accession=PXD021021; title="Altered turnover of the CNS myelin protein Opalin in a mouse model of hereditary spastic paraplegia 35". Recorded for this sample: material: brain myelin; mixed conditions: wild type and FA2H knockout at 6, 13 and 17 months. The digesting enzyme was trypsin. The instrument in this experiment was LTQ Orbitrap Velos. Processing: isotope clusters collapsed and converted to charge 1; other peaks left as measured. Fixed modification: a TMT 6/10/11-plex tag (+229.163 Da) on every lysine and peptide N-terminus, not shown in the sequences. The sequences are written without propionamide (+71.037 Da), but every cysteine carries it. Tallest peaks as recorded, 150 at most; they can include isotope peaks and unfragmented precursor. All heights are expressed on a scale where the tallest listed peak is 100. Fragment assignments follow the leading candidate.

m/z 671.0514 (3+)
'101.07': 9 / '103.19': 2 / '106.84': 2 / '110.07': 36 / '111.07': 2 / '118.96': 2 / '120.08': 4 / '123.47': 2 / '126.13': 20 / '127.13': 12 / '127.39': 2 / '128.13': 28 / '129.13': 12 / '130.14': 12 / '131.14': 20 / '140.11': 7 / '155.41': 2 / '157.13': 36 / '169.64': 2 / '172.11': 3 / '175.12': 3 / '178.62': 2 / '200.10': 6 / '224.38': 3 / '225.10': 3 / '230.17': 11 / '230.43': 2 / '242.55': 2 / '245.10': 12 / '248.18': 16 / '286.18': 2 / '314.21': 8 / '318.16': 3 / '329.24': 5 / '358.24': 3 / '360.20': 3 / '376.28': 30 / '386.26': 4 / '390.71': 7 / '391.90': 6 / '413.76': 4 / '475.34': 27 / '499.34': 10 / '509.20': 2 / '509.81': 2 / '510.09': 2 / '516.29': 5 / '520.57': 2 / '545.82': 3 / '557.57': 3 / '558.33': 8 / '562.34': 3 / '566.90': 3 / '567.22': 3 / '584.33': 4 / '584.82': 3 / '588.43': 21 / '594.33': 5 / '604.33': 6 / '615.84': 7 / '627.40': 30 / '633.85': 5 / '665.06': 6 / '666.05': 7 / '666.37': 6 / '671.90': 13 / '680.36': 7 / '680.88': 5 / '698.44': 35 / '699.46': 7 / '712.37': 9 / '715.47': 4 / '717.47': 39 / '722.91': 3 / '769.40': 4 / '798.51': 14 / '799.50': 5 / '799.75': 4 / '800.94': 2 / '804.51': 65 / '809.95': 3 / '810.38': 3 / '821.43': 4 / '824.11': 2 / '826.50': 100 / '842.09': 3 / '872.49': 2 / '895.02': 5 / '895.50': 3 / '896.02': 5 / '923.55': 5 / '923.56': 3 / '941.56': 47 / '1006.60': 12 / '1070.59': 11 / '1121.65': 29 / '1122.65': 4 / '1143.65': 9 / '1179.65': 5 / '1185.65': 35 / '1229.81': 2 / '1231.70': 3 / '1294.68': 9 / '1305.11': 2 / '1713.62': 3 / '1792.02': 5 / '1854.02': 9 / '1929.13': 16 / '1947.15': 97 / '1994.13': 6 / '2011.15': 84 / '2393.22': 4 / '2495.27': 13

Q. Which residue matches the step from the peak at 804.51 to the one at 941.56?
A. For a gap of 137.05, the match is histidine (H), with residue mass 137.06.

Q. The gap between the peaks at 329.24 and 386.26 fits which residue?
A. The distance between the peaks is 57.02, which fits the residue mass of glycine (G), 57.02.

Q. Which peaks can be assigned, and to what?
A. 376.28 is y1+, 475.34 is y2+, 588.43 is y3+, 717.47 is y4+, 804.51 is y5+, 941.56 is y6+, 1185.65 is y8+, 329.24 is b1+, 386.26 is b2+, 499.34 is b3+, 627.40 is b4+, 698.44 is b5+, 826.50 is b6+, 923.55 is b7+, 1070.59 is b8+, 604.33 is b9++, 1294.68 is b10+, 712.37 is b11++, 699.46 is y4-H2O+, 1121.65 is y8-CH4SO+, 584.33 is y8-H2O++, 584.82 is y8-NH3++, 1143.65 is b9-CH4SO+, 798.51 is a6+, 665.06 is precursor-H2O+++, 2011.15 is precursor+, 172.11 is int(QA-CO), 200.10 is int(QA), 225.10 is int(HS), 245.10 is int(PM[+15.9949]), 101.07 is imm Q, 110.07 is imm H, 230.17 is whole tag, 126.13 is tag reporter, 127.13 is tag reporter, 128.13 is tag reporter, 129.13 is tag reporter, 130.14 is tag reporter, 131.14 is tag reporter, 111.07 is imm H isotope

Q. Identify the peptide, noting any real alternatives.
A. VGLQAQPM[+15.9949]HSELVK
Match probability: 98%
Alternative assignments: -

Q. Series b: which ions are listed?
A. b1, b2, b3, b4, b5, b6, b7, b8, b9, b10 and b11.

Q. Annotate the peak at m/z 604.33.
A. The ion b9++ gives the peak at m/z 604.33; it corresponds to the first 9 residues (VGLQAQPMH), charge 2+.

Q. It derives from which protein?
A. Ankyrin-2 (Ank2, Q8C8R3), residues 1161 to 1174.

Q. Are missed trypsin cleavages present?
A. Zero missed sites.